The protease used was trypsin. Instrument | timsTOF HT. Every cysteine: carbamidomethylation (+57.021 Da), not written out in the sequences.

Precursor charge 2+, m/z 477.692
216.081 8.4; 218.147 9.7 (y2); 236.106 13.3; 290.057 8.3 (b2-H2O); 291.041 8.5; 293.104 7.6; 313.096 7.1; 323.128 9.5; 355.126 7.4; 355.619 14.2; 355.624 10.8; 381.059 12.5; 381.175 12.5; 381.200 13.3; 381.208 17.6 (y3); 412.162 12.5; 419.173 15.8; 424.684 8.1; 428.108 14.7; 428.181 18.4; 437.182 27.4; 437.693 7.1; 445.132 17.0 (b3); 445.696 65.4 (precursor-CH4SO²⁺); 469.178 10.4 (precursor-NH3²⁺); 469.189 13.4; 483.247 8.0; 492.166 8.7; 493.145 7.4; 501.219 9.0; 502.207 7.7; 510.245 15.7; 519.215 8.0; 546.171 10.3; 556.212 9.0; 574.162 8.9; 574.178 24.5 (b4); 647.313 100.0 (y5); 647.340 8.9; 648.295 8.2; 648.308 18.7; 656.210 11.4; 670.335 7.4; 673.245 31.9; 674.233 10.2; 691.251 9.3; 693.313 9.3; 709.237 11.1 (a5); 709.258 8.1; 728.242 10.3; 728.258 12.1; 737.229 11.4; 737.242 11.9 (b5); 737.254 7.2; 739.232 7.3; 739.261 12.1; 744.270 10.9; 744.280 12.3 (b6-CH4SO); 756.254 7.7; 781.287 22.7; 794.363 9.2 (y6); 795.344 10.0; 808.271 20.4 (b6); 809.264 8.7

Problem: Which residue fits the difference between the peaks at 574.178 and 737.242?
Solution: Here the gap is 163.064, a match for tyrosine (Y) with its residue mass of 163.063.

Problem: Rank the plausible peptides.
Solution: CM[Oxidation]HEYAK
Estimated confidence: 99%
Alternative assignments: -

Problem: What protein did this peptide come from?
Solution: Glutamate dehydrogenase (NEF87_004432, A0ABY6HZ48), residues 197 to 203.

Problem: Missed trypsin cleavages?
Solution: There are none.